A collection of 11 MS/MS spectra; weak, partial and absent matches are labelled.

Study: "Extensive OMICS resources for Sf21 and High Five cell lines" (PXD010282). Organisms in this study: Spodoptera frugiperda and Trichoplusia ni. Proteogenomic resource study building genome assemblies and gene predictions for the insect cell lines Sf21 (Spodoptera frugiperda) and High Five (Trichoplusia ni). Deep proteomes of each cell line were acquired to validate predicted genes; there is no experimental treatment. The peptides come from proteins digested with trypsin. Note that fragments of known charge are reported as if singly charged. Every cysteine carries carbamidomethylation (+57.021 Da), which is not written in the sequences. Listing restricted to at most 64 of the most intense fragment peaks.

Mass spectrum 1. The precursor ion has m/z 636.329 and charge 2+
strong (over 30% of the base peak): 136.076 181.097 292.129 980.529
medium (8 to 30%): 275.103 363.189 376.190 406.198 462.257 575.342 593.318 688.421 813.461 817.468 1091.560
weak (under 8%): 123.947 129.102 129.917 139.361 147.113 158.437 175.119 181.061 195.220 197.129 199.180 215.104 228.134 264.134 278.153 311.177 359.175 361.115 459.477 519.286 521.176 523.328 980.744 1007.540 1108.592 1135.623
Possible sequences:
  YQYEIIVSEK (0.99)
Formula: C59H90N12O19; Protein's organism: Trichoplusia ni; Measured neutral mass: 1270.643 Da; Order taken from the database: S8-E9
Peak annotations: 129.102 y1-H2O, 136.076 Imm-Y, 147.113 y1, 264.134 a2, 275.103 b2-NH3, 292.129 b2, 363.189 y3, 406.198 internal YEI, 462.257 y4, 519.286 internal YEII, 575.342 y5, 688.421 y6, 817.468 y7, 980.529 y8, 1091.560 y9-NH3, 1108.592 y9

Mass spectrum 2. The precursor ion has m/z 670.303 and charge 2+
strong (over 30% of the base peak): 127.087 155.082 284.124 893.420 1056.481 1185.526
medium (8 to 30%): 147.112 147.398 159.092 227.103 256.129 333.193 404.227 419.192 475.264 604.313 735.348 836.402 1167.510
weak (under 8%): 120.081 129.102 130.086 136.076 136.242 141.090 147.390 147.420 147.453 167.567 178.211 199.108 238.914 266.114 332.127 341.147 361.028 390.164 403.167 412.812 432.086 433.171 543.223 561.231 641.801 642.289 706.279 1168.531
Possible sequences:
  GPEYGTMEAAWK (0.99)
Formula: C60H86N14O19S; Measured neutral mass: 1338.591 Da; Order taken from the database: none
Peak annotations: 127.087 a2, 129.102 y1-H2O, 130.086 y1-NH3, 136.076 Imm-Y, 147.112 y1, 155.082 b2, 159.092 Imm-W, 199.108 internal PE-CO, 227.103 internal PE, 256.129 a3, 266.114 b3-H2O, 284.124 b3, 332.127 internal MEA, 333.193 y2, 390.164 internal PEY, 403.167 internal MEAA, 404.227 y3, 475.264 y4, 604.313 y5, 641.801 y11²⁺, 735.348 y6, 836.402 y7, 893.420 y8, 1056.481 y9, 1167.510 y10-H2O, 1185.526 y10

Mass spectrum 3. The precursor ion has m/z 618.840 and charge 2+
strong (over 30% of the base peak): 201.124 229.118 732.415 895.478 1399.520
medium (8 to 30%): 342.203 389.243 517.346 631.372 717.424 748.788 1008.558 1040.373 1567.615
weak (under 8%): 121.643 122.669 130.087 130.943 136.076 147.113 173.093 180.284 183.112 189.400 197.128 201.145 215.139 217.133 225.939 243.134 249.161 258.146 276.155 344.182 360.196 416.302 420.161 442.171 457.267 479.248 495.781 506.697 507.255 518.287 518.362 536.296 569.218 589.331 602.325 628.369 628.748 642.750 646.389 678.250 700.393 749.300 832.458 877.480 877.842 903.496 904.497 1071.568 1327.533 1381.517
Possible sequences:
  DLLYTLEIEK (0.99)
Formula: C57H93N11O19; Protein's organism: Trichoplusia ni; Measured neutral mass: 1235.665 Da; Order taken from the database: D1-L2
Peak annotations: 130.087 y1-NH3, 136.076 Imm-Y, 147.113 y1, 197.128 internal TL-H2O, 201.124 a2, 215.139 internal TL, 229.118 b2, 243.134 internal LE, 258.146 y2-H2O, 276.155 y2, 342.203 b3, 344.182 internal TLE, 389.243 y3, 457.267 internal TLEI, 495.781 y8-H2O²⁺, 518.287 y4, 631.372 y5, 732.415 y6, 895.478 y7, 1008.558 y8

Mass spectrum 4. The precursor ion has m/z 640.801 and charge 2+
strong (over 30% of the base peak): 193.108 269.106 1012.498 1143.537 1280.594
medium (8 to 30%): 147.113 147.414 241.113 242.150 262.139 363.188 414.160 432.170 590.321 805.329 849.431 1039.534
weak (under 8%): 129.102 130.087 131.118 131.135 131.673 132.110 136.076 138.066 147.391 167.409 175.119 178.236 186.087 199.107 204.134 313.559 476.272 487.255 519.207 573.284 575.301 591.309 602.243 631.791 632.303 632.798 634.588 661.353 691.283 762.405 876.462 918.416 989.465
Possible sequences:
  HMYSTANLTDK (0.99)
Formula: C54H85N15O19S; Protein's organism: Trichoplusia ni; Measured neutral mass: 1279.587 Da; Order taken from the database: none
Peak annotations: 129.102 y1-H2O, 130.087 y1-NH3, 136.076 Imm-Y, 147.113 y1, 186.087 internal AN, 241.113 a2, 262.139 y2, 269.106 b2, 363.188 y3, 414.160 b3-H2O, 432.170 b3, 476.272 y4, 519.207 b4, 573.284 y5-NH3, 590.321 y5, 602.243 b5-H2O, 631.791 precursor-H2O²⁺, 661.353 y6, 691.283 b6, 762.405 y7, 805.329 b7, 849.431 y8, 918.416 b8, 1012.498 y9, 1143.537 y10, 1280.594 precursor

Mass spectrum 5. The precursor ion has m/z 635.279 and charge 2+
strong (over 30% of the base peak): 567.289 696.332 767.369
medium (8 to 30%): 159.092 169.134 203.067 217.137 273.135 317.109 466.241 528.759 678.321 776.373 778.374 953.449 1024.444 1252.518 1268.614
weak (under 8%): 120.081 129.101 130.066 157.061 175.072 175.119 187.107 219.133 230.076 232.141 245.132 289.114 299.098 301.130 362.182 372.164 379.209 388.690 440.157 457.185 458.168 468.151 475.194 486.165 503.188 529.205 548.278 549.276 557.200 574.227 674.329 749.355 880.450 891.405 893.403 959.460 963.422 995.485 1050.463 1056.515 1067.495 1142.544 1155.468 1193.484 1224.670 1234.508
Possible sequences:
  SDNWAETSFGR (0.99)
Formula: C54H76N16O20; Measured neutral mass: 1268.543 Da; Order taken from the database: S1-D2
Peak annotations: 120.081 Imm-F, 159.092 Imm-W, 175.072 a2, 175.119 y1, 203.067 b2, 230.076 internal DN, 232.141 y2, 273.135 internal NW-CO, 289.114 a3, 299.098 b3-H2O, 301.130 internal NW, 317.109 b3, 362.182 y3-NH3, 379.209 y3, 466.241 y4, 475.194 a4, 486.165 b4-NH3, 503.188 b4, 549.276 y5-H2O, 557.200 b5-NH3, 567.289 y5, 574.227 b5, 678.321 y6-H2O, 696.332 y6, 749.355 y7-H2O, 767.369 y7, 953.449 y8, 1050.463 y9-NH3, 1067.495 y9

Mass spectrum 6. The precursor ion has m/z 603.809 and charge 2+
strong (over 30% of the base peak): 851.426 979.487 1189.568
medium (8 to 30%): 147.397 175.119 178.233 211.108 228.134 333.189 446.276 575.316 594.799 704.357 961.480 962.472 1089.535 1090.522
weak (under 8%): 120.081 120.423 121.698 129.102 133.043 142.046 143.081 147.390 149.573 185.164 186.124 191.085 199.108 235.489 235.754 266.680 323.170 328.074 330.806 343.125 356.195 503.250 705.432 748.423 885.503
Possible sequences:
  VQQFEELASR (0.99)
Formula: C52H83N15O18; Measured neutral mass: 1205.603 Da; Order taken from the database: V1-Q2, A8-S9
Peak annotations: 120.081 Imm-F, 175.119 y1, 211.108 b2-NH3, 228.134 b2, 333.189 y3, 356.195 b3, 446.276 y4, 575.316 y5, 594.799 precursor-H2O²⁺, 704.357 y6, 851.426 y7, 961.480 y8-H2O, 962.472 y8-NH3, 979.487 y8, 1089.535 y9-H2O, 1090.522 y9-NH3

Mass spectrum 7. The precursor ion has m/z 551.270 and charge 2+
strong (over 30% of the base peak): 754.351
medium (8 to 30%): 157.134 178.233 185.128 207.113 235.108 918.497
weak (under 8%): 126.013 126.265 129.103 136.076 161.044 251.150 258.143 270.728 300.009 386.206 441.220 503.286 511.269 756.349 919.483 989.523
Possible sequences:
  YAIPTDHER (0.80)
  anything else (0.20)
Measured neutral mass: 1100.525 Da
Peak annotations: 136.076 Imm-Y, 157.134 internal AI-CO, 185.128 internal AI, 207.113 a2, 235.108 b2, 441.220 y3, 754.351 y6

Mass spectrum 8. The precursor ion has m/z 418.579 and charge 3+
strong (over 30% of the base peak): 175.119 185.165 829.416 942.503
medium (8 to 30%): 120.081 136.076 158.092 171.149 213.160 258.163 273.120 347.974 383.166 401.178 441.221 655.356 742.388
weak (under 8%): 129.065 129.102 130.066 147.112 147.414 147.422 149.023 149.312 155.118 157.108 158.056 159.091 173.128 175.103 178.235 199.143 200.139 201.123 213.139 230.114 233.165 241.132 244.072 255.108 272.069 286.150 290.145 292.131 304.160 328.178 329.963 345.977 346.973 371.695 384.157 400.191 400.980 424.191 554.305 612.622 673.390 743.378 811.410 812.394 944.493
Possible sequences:
  IVVLSSTLHER (0.99)
Formula: C55H96N16O17; Protein's organism: Trichoplusia ni; Measured neutral mass: 1252.715 Da; Order taken from the database: I1-V2
Peak annotations: 157.108 y1-H2O, 158.092 y1-NH3, 171.149 internal VV-CO, 173.128 internal LS-CO, 175.119 y1, 185.165 a2, 199.143 internal VV, 201.123 internal LS, 213.160 b2, 286.150 y2-H2O, 304.160 y2, 328.178 y5²⁺, 371.695 y6²⁺, 424.191 y3-NH3, 441.221 y3, 554.305 y4, 655.356 y5, 742.388 y6, 811.410 y7-H2O, 812.394 y7-NH3, 829.416 y7, 942.503 y8

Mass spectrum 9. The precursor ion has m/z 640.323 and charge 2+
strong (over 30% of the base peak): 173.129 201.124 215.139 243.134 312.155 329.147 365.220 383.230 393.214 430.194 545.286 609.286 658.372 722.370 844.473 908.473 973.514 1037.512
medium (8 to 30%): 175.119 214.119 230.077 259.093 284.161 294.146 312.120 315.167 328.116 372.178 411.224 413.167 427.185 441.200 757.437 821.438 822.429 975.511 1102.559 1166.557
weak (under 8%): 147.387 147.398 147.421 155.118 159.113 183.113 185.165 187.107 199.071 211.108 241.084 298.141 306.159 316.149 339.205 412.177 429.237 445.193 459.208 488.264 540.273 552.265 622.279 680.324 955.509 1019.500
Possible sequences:
  IEESVLGM[+15.9949]VMR (0.85)
  IEESVLGMVM[+15.9949]R (0.10)
These differ only in where the modification sits.
Formula: C53H94N14O18S2; Measured neutral mass: 1278.631 Da; Order taken from the database: M8-V9
Peak annotations, assuming the first: 175.119 y1, 215.139 a2, 243.134 b2, 298.141 internal ESV-H2O, 306.159 y2, 316.149 internal ESV, 372.178 b3, 411.224 y7²⁺, 429.237 internal ESVL, 441.200 b4-H2O, 445.193 internal EESV, 459.208 b4, 488.264 y4-CH4SO, 540.273 b5-H2O, 545.286 y5-CH4SO, 552.265 y4, 609.286 y5, 658.372 y6-CH4SO, 722.370 y6, 757.437 y7-CH4SO, 821.438 y7, 844.473 y8-CH4SO, 908.473 y8, 973.514 y9-CH4SO, 1019.500 y9-H2O, 1037.512 y9, 1102.559 y10-CH4SO, 1166.557 y10

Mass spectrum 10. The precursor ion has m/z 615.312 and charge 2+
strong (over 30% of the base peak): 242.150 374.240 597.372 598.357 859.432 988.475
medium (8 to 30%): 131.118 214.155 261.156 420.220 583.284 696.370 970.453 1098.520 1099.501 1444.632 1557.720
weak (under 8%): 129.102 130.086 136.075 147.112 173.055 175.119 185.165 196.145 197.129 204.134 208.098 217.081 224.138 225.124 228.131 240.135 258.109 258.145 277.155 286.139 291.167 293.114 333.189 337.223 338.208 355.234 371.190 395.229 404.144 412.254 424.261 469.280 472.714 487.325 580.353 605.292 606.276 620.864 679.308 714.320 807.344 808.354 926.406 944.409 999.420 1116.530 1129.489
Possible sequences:
  LQEYLYSASR (0.99)
Formula: C55H84N14O18; Protein's organism: Trichoplusia ni; Measured neutral mass: 1228.609 Da; Order taken from the database: A8-S9
Peak annotations: 136.075 Imm-Y, 175.119 y1, 214.155 a2, 224.138 b2-H2O, 225.124 b2-NH3, 242.150 b2, 258.109 internal QE, 277.155 internal YL, 293.114 internal EY, 333.189 y3, 371.190 b3, 420.220 y4, 583.284 y5, 696.370 y6, 859.432 y7, 970.453 y8-H2O, 988.475 y8, 1098.520 y9-H2O, 1099.501 y9-NH3, 1116.530 y9

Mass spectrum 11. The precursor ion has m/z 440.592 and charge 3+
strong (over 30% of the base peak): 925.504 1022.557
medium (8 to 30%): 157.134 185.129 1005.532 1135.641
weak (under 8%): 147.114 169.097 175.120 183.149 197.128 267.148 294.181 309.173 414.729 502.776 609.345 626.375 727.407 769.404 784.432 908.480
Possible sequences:
  ALLPPAMPRPTR (0.99)
Formula: C59H102N18O14S; Protein's organism: Trichoplusia ni; Measured neutral mass: 1318.754 Da; Order taken from the database: A1-L2, A6-M7, P8-T11
Peak annotations: 157.134 a2, 169.097 internal PA, 175.120 y1, 185.129 b2, 414.729 y7²⁺, 502.776 y9-H2O²⁺, 609.345 y5-NH3, 626.375 y5, 908.480 y8-NH3, 925.504 y8, 1005.532 y9-NH3, 1022.557 y9, 1135.641 y10